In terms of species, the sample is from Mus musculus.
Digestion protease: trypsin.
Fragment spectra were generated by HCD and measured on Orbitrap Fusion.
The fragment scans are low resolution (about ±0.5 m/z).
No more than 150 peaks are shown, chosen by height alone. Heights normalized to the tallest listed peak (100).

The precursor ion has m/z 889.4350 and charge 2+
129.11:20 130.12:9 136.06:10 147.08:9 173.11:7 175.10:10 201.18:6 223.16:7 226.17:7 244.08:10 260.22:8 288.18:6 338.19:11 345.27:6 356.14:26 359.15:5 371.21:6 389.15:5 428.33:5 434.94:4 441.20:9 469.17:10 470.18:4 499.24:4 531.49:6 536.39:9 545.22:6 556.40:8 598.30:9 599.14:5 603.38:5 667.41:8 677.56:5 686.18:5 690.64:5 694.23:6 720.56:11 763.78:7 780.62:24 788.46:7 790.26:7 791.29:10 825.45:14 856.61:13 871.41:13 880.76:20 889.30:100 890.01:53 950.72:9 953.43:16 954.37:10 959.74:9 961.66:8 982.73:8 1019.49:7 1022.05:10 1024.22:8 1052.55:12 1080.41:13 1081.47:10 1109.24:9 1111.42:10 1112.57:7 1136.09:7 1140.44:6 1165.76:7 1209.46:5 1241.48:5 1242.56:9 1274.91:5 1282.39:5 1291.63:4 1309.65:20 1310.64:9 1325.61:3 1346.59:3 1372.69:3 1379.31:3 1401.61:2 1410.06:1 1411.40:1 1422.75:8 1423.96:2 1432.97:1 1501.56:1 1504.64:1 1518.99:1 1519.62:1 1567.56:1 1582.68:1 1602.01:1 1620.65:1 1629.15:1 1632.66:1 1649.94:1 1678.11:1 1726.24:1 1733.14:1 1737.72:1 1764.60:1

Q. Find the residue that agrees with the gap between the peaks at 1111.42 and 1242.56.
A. The peaks are 131.14 apart, matching methionine (M) with residue mass 131.04.

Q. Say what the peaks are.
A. 129.11 = y1-H2O | 147.08 = y1 | 201.18 = b2-H2O | 260.22 = y2 | 338.19 = b3-H2O | 356.14 = b3 | 371.21 = y3-H2O | 389.15 = y3 | 469.17 = b4 | 470.18 = b4 isotope | 536.39 = y4 | 556.40 = b10 2+ | 598.30 = b5 | 667.41 = y5 | 780.62 = y13 2+ | 825.45 = b7 | 880.76 = precursor-H2O 2+ | 953.43 = y8 | 954.37 = y8 isotope | 1052.55 = y9 | 1111.42 = b10 | 1112.57 = b10 isotope | 1242.56 = b11 | 1291.63 = y11-H2O | 1309.65 = y11 | 1310.64 = y11 isotope | 1372.69 = b12-NH3 | 1422.75 = y12 | 1501.56 = b13-NH3

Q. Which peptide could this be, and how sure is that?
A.
- MSHIEQVSQAMFELK: confident, 99%

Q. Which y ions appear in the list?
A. y1, y2, y3, y4, y5, y8, y9, y11, y12 and y13.

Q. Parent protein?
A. Developmental pluripotency-associated protein 5A (Dppa5a, Q9CQS7), residues 45 to 59; the same sequence is also encoded elsewhere (other genes: 1).

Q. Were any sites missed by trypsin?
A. None.